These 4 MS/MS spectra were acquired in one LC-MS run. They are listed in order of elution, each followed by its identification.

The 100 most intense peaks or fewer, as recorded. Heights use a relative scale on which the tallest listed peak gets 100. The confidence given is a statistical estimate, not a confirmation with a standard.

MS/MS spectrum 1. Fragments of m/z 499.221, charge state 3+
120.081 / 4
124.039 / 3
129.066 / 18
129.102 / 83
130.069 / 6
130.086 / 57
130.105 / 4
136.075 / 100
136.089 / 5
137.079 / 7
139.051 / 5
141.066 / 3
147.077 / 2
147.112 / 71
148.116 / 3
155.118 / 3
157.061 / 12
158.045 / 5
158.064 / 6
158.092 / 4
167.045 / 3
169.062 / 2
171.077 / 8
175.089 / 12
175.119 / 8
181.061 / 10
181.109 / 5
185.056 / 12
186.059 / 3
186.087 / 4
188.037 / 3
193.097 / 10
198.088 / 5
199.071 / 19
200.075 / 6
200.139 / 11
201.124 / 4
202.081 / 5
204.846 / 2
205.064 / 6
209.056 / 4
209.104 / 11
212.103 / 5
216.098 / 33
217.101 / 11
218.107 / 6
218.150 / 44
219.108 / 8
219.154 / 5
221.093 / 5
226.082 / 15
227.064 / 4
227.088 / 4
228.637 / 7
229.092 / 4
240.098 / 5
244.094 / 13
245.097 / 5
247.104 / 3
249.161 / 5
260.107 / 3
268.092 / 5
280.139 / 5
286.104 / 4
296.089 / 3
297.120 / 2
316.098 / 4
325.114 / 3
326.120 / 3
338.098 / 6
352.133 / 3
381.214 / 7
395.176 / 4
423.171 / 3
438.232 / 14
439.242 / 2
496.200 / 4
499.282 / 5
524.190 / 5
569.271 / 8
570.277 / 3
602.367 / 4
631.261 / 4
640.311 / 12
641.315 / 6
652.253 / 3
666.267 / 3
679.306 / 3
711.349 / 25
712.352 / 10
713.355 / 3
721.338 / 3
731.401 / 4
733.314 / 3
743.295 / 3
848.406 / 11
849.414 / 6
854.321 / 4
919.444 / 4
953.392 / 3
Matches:
* NEQGM[+15.9949]AHAAMGYAK as its M+1 isotope (99%)
PTMs: oxidation on M5
Observed mass: 1494.641 Da (M+1 peak)
Identified fragments: y1 147.112 | y2 218.150 | y3 381.214 | y4 438.232 | y5 569.271 | y6 640.311 | y7 711.349 | y8 848.406 | y9 919.444 | b2 244.094 | y1-H2O 129.102 | y1-NH3 130.086 | y2-H2O 200.139 | y2-NH3 201.124 | b2-H2O 226.082 | b2-NH3 227.064 | a2 216.098 | QG-CO internal 158.092 | AH-CO internal 181.109 | QG internal 186.087 | GY-CO internal 193.097 | GM[+15.9949] internal 205.064 | AH internal 209.104 | GY internal 221.093 | AMG internal 260.107 | AHA internal 280.139 | MGY internal 352.133 | AMGY internal 423.171 | immonium Y 136.075 | y1-H2O iso1 130.105 | immonium Y iso1 137.079 | y1 iso1 148.116 | a2 iso1 217.101 | y2 iso1 219.154 | b2-H2O iso1 227.088 | b2 iso1 245.097 | y5 iso1 570.277 | y6 iso1 641.315 | y7 iso1 712.352 | y7 iso2 713.355 | y8 iso1 849.414

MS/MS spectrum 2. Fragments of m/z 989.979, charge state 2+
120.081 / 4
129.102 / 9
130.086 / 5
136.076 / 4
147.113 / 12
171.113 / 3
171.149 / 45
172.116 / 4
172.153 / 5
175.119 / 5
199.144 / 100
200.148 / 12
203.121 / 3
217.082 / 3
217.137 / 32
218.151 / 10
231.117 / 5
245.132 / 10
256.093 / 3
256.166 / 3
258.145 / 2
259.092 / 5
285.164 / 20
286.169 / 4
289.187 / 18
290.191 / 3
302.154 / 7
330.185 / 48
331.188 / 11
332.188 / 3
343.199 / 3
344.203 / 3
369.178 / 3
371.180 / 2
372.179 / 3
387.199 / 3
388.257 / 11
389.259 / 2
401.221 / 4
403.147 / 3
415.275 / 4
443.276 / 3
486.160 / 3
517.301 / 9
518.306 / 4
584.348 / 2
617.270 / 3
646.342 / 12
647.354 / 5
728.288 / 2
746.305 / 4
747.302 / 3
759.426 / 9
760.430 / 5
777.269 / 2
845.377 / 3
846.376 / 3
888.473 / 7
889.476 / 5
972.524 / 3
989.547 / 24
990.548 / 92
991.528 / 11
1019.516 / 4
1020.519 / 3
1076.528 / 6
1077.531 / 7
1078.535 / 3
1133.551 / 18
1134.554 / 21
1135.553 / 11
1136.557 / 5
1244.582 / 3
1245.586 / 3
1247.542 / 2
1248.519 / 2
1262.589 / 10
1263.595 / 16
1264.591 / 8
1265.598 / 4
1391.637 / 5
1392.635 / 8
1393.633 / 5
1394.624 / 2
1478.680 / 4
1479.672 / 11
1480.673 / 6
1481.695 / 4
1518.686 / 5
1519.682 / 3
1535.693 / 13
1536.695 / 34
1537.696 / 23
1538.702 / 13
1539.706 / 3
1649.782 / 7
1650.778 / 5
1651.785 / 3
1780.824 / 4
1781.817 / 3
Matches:
* VVMIGSEEGGMEIEEVAAK as its M+1 isotope (99%)
PTMs: none
Observed mass: 1977.943 Da (M+1 peak)
Identified fragments: y1 147.113 | y2 218.151 | y3 289.187 | y4 388.257 | y5 517.301 | y6 646.342 | y7 759.426 | y8 888.473 | y9 1019.516 | y10 1076.528 | y11 1133.551 | y12 1262.589 | y13 1391.637 | y14 1478.680 | y15 1535.693 | b2 199.144 | b3 330.185 | b4 443.276 | y1-H2O 129.102 | y1-NH3 130.086 | y12-H2O 1244.582 | y12-NH3 1245.586 | y15-NH3 1518.686 | a2 171.149 | a4 415.275 | IG internal 171.113 | VM-CO internal 203.121 | SE internal 217.082 | MI-CO internal 217.137 | VM internal 231.117 | MI internal 245.132 | IGS internal 258.145 | EE internal 259.092 | MIG internal 302.154 | VMI internal 344.203 | EIE internal 372.179 | VMIG internal 401.221 | GSEE internal 403.147 | a2 iso1 172.153 | b2 iso1 200.148 | y3 iso1 290.191 | b3 iso1 331.188 | b3 iso2 332.188 | y4 iso1 389.259 | y5 iso1 518.306 | y7 iso1 760.430 | y8 iso1 889.476 | y9 iso1 1020.519 | y10 iso1 1077.531 | y10 iso2 1078.535 | y11 iso1 1134.554 | y11 iso2 1135.553 | y11 iso3 1136.557 | y12 iso1 1263.595 | y12 iso2 1264.591 | y12 iso3 1265.598 | y13 iso1 1392.635 | y13 iso2 1393.633 | y13 iso3 1394.624 | y14 iso1 1479.672 | y14 iso2 1480.673 | y15-NH3 iso1 1519.682 | y15 iso1 1536.695 | y15 iso2 1537.696 | y15 iso3 1538.702

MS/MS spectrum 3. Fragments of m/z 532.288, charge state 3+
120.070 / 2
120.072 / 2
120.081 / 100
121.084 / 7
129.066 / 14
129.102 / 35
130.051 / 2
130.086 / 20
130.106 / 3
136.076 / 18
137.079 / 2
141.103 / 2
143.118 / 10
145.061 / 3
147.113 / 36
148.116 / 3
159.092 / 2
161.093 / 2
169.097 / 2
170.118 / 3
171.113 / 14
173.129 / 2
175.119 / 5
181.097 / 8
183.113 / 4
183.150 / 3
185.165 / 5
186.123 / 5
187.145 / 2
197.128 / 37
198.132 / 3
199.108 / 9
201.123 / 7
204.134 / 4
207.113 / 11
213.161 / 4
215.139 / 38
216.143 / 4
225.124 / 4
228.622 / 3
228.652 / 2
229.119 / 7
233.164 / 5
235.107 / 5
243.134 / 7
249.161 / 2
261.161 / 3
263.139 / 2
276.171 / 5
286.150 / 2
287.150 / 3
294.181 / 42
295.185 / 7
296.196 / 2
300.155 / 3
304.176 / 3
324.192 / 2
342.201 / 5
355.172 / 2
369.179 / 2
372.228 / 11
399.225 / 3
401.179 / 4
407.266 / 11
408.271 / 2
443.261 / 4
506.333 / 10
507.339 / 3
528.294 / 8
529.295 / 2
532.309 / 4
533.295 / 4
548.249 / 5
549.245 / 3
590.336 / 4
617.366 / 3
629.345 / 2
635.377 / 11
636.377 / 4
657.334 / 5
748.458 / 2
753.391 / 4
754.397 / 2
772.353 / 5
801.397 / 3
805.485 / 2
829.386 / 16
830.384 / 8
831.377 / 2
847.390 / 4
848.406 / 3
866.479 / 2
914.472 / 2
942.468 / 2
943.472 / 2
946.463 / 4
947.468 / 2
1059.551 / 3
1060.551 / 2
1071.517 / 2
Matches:
* EIFREN[+0.9840]GLEVIFK (90%)
PTMs: deamidation on N6
Observed mass: 1593.842 Da
Identified fragments: y1 147.113 | y2 294.181 | y3 407.266 | y3 2+ 204.134 | y4 506.333 | y5 635.377 | y6 748.458 | y7 805.485 | b2 243.134 | b7 847.390 | y1-H2O 129.102 | y1-NH3 130.086 | y2-H2O 276.171 | y5-H2O 617.366 | b2-H2O 225.124 | b4-H2O 528.294 | b5-H2O 657.334 | b6-H2O 772.353 | b7-H2O 829.386 | b8-H2O 942.468 | b9-H2O 1071.517 | a2 215.139 | GL-CO internal 143.118 | GL internal 171.113 | VI-CO internal 185.165 | EV-CO internal 201.123 | VI internal 213.161 | EV internal 229.119 | IF-CO internal 233.164 | IF internal 261.161 | RE internal 286.150 | GLE internal 300.155 | FR internal 304.176 | LEV-H2O internal 324.192 | LEV internal 342.201 | GLEV internal 399.225 | REN[+0.9840] internal 401.179 | FREN[+0.9840] internal 548.249 | immonium F 120.081 | immonium F iso1 121.084 | y1-H2O iso1 130.106 | y1 iso1 148.116 | a2 iso1 216.143 | y2 iso1 295.185 | y3 iso1 408.271 | y4 iso1 507.339 | b4-H2O iso1 529.295 | y5 iso1 636.377 | b7-H2O iso1 830.384 | b8-H2O iso1 943.472

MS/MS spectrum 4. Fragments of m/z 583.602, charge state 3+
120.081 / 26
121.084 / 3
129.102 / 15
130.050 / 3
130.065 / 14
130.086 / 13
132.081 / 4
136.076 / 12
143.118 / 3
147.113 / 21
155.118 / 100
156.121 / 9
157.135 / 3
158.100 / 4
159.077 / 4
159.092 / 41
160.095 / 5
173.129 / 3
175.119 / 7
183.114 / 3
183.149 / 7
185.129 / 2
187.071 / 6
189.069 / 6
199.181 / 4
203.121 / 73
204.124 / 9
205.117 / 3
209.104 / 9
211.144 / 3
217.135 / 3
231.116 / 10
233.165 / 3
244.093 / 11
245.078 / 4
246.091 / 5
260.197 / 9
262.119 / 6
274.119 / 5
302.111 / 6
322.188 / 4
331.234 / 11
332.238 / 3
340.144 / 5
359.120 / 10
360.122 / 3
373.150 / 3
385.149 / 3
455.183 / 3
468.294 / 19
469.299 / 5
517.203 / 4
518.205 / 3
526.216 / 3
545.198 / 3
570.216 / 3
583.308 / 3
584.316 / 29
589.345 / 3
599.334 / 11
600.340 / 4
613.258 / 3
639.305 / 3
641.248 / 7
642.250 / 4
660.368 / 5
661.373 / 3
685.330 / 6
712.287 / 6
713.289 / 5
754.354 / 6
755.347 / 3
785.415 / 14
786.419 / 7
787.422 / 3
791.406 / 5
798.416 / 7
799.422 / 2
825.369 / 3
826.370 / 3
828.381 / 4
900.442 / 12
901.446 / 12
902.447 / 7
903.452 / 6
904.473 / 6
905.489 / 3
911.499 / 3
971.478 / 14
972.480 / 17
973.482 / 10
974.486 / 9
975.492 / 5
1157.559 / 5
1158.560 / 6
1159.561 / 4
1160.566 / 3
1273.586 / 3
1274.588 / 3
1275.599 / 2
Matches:
* VMGGEDWADWMHALK as its M+3 isotope (99%)
PTMs: none
Observed mass: 1747.784 Da (M+3 peak)
Identified fragments: y1 147.113 | y2 260.197 | y3 331.234 | y4 468.294 | y5 599.334 | y6 785.415 | y7 900.442 | y8 971.478 | y9 1157.559 | b2 231.116 | y1-H2O 129.102 | y1-NH3 130.086 | a2 203.121 | GGE internal 244.093 | MGG internal 246.091 | HAL internal 322.188 | MHA internal 340.144 | GGED internal 359.120 | DWA internal 373.150 | DWMH internal 570.216 | immonium W 159.092 | immonium W iso1 160.095 | a2 iso1 204.124 | y3 iso1 332.238 | GGED internal iso1 360.122 | y4 iso1 469.299 | y5 iso1 600.340 | y6 iso1 786.419 | y6 iso2 787.422 | y7 iso1 901.446 | y7 iso2 902.447 | y7 iso3 903.452 | y8 iso1 972.480 | y8 iso2 973.482 | y8 iso3 974.486 | y9 iso1 1158.560 | y9 iso2 1159.561 | y9 iso3 1160.566

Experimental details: Protein cleavage by trypsin. Acquisition details: instrument Q Exactive HF, fragmentation HCD.